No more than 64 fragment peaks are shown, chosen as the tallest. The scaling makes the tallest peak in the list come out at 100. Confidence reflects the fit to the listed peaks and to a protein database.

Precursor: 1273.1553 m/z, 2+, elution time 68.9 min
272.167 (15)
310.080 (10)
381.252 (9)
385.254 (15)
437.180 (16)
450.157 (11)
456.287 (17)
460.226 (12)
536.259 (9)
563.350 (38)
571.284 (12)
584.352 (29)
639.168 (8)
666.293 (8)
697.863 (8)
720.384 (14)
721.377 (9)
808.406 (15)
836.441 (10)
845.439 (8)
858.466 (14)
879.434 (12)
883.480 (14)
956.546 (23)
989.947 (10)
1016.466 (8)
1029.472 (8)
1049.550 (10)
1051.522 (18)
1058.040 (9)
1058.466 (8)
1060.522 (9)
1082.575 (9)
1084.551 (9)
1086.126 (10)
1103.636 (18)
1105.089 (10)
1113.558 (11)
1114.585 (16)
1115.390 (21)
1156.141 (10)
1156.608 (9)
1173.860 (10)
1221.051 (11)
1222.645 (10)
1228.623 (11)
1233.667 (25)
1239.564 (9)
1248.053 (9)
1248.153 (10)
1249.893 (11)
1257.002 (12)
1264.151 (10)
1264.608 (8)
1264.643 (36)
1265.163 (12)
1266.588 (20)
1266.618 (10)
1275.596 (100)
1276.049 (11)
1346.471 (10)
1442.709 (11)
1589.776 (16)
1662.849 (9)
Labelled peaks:
m/z 272.167: y(2)
m/z 381.252: b(3)
m/z 385.254: y(3)
m/z 456.287: y(4)
m/z 563.350: b(5)-H2O
m/z 584.352: y(5)
m/z 883.480: y(9)
m/z 956.546: b(8)
m/z 1082.575: y(11)
m/z 1264.151: precursor-H2O 2+
m/z 1264.643: precursor-NH3 2+
m/z 1442.709: y(15)
m/z 1589.776: y(16)
m/z 1662.849: b(15)
Ranked matches:
  [Carbamidomethyl]-IPISIEFVFESGSAQAGGNQALPR	tentative
Neutral mass: 2544.296 Da

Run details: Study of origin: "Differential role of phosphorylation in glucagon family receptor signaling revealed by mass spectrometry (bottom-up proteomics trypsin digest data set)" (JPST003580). The biological material was derived from Homo sapiens. Sample details: strain: FreeStyle 293-F; material: cells; treatment: biotinylated GCGR agonist; dose: 1 µM; time: 10 min. The proteins had been digested by trypsin.